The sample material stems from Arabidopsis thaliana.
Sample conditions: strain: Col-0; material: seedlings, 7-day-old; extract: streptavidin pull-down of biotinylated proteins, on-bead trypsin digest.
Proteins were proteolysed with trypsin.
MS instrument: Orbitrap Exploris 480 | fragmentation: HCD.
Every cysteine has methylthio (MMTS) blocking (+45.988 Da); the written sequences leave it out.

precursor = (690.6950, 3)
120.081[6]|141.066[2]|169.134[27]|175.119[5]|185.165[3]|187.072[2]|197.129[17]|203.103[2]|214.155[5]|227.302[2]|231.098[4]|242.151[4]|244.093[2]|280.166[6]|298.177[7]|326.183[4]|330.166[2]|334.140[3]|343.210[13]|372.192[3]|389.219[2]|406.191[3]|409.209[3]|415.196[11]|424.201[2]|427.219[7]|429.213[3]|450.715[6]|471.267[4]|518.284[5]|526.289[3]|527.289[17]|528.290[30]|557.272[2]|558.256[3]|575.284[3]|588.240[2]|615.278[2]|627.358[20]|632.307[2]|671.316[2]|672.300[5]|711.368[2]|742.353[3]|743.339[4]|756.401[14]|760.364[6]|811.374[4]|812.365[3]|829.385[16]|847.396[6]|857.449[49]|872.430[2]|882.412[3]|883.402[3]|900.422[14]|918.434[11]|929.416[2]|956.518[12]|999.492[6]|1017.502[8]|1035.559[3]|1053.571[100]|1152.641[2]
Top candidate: QLFGEGGASAVPVTEVGQPAR
Chance of being right: 99%
PTMs: none; Molecular formula: C90H144N26O30; Theoretical neutral mass: 2069.0542 Da; Precursor mass error: +4.3 ppm; Intensity explained: 91%; Source protein: Sorting nexin 2A (SNX2A, Q8L5Z7); Residues: 299-319; Taxon: Arabidopsis thaliana; Residues whose order the peaks leave open: Q1-L2, G4-E5, G7-A8, P19-A20
What each peak is: {"175.119": "y1", "343.210": "y3", "471.267": "y4", "528.290": "y5", "627.358": "y6", "756.401": "y7", "857.449": "y8", "956.518": "y9", "1053.571": "y10", "527.289": "y10++", "1152.641": "y11", "242.151": "b2", "389.219": "b3", "575.284": "b5", "632.307": "b6", "760.364": "b8", "847.396": "b9", "918.434": "b10", "1017.502": "b11", "326.183": "y3-NH3", "1035.559": "y10-H2O", "518.284": "y10-H2O++", "711.368": "y15-NH3++", "372.192": "b3-NH3", "429.213": "b4-NH3", "557.272": "b5-H2O", "558.256": "b5-NH3", "615.278": "b6-NH3", "671.316": "b7-H2O", "672.300": "b7-NH3", "742.353": "b8-H2O", "743.339": "b8-NH3", "829.385": "b9-H2O", "900.422": "b10-H2O", "999.492": "b11-H2O", "214.155": "a2", "169.134": "VP-CO internal", "187.072": "GE internal", "197.129": "VP internal", "203.103": "TE-CO internal", "231.098": "TE internal", "244.093": "GEG internal", "280.166": "PVT-H2O internal", "298.177": "PVT internal", "330.166": "VTE internal", "334.140": "FGE internal", "427.219": "PVTE internal", "526.289": "PVTEV internal", "120.081": "immonium F"}